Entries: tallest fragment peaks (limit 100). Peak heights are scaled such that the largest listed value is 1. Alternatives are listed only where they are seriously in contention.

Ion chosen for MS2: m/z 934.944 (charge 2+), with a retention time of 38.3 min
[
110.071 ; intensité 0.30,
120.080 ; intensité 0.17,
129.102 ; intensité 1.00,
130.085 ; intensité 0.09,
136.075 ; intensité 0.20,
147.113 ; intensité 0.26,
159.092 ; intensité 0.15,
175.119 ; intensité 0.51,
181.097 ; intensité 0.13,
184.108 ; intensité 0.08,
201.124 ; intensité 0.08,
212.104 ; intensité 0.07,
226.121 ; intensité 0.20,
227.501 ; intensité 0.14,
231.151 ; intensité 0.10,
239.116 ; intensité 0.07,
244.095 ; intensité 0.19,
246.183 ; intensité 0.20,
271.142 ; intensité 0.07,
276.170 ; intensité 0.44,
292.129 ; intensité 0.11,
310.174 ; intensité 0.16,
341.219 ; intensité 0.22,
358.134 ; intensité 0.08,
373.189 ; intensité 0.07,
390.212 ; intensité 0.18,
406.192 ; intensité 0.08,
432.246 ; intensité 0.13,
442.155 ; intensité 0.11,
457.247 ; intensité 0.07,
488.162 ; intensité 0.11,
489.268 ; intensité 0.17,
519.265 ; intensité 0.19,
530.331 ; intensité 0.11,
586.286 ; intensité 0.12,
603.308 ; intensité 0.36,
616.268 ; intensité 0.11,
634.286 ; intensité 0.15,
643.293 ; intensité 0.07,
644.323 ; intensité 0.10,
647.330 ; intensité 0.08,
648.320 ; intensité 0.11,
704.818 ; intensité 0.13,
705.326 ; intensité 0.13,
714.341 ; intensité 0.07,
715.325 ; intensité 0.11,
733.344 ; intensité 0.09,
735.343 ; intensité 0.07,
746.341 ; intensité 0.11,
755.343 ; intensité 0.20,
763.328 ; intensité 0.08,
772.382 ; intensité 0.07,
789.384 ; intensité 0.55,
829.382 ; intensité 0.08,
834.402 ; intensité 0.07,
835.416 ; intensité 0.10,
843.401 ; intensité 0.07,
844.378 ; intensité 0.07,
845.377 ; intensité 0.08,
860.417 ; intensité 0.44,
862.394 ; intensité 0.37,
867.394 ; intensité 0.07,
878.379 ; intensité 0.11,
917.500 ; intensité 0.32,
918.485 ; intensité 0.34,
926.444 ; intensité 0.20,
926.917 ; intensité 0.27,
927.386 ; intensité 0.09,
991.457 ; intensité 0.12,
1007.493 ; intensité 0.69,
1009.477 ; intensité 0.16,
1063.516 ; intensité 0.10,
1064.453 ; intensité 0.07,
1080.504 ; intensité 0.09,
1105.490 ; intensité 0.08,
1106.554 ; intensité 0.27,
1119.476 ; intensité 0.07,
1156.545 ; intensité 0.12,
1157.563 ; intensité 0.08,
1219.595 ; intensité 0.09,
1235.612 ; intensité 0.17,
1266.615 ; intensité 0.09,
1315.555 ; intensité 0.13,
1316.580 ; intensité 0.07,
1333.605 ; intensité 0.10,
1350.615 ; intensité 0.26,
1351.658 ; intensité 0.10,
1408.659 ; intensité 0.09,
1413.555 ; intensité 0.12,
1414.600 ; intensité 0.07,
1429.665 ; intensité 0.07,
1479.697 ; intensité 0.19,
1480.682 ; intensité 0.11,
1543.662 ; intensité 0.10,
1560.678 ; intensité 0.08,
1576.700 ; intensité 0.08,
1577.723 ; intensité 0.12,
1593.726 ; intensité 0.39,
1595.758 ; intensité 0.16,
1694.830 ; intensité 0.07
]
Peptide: FKNEDEVFAWNNEVK
Confidence: very strong
Modifications: none; Formula: C85H121N21O27; Bond coverage: 12 of 14; Protein match: Alpha-aminoadipic semialdehyde dehydrogenase (ALDH7A1, Q2KJC9); Stretches of unproven order: F1-K2, N12-E13
Annotation:
* 129.102 = y(1)-H2O
* 1007.493 = y(8)
* 789.384 = y(6)
* 860.417 = y(7)
* 276.170 = b(2)
* 1593.726 = y(13)
* 862.394 = b(7)
* 603.308 = y(5)
* 1106.554 = y(9)
* 147.113 = y(1)
* 1350.615 = y(11)
* 926.444 = prec-NH3++
* 246.183 = y(2)
* 1479.697 = y(12)
* 519.265 = b(4)
* 244.095 = internal NE
* 390.212 = b(3)
* 489.268 = y(4)
* 1235.612 = y(10)
* 120.080 = immonium F
* 1009.477 = b(8)
* 634.286 = b(5)
* 159.092 = immonium W
* 991.457 = b(8)-H2O
* 586.286 = y(5)-NH3
* 488.162 = internal NEDE
* 616.268 = b(5)-H2O
* 1333.605 = y(11)-NH3
* 130.085 = y(1)-NH3
* 1080.504 = b(9)
* 1576.700 = y(13)-NH3
* 845.377 = b(7)-NH3
* 358.134 = internal NNE
* 763.328 = b(6)
* 844.378 = b(7)-H2O
* 834.402 = a(7)
* 843.401 = y(7)-NH3
* 373.189 = b(3)-NH3

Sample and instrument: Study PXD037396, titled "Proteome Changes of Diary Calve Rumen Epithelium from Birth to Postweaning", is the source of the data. The sample derives from Bos taurus. The sample was digested using trypsin. Data were collected with HCD fragmentation on Q Exactive HF.